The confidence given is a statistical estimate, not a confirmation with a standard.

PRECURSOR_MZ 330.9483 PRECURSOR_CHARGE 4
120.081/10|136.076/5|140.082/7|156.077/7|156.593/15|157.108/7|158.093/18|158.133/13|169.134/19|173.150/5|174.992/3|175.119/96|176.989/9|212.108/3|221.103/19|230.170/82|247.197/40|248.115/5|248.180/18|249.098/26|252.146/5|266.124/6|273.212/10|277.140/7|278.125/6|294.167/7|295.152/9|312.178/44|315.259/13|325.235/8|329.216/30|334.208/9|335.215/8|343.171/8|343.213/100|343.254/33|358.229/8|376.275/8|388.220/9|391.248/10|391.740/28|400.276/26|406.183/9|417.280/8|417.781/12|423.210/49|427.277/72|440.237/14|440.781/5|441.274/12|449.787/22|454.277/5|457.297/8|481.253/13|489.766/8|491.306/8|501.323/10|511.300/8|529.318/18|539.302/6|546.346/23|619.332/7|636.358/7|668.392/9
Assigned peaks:
ion	m/z
b4²⁺	343.213
y1	175.119
tag ion	230.170
y3-NH3	423.210
y2	312.178
b1	343.254
b5²⁺	391.740
b2	400.276
y1-NH3	158.093
b3	529.318
y2²⁺	156.593
y3	440.237
a1	315.259
y8-NH3²⁺	481.253
b6²⁺	441.274
a3	501.323
y2-NH3	295.152
b4-H2O²⁺	334.208
b4-NH3	668.392
y6-NH3²⁺	388.220
y8²⁺	489.766
int(GER)	343.171
y1-H2O	157.108
y5-NH3	619.332
y5	636.358
y2-H2O	294.167
int(QH)	266.124
y4	539.302
y3-NH3²⁺	212.108
Candidates, best first:
1) (tmt)-LGERPVQHR	0.99
Mods: a TMT 6/10/11-plex tag on the N-terminus
Chemical formula: C54[13C]4H98N19[15N]O15
Mass error: +1.2 ppm
Share of listed intensity explained: 59%
Bonds covered: 8 of 8
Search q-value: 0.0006
From protein: Macrophage-capping protein (CAPG, P40121)
Taxon: Homo sapiens
Cleavage: one end was not made by the enzyme
Order taken from the database: none

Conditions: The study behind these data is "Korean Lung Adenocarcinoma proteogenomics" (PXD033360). The sample analysed here came from Homo sapiens. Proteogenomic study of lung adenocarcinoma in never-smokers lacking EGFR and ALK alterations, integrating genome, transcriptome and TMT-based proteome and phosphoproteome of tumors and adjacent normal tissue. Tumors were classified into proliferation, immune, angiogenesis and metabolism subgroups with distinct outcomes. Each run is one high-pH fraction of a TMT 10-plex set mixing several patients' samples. The sample: material: lung tissue; clinical group: never-smoker lung adenocarcinoma without EGFR or ALK alteration; extract: tryptic peptides, high-pH reversed-phase fraction, global proteome; fraction: 15. Proteins were cut into peptides with trypsin. Data were collected with HCD fragmentation on Q Exactive.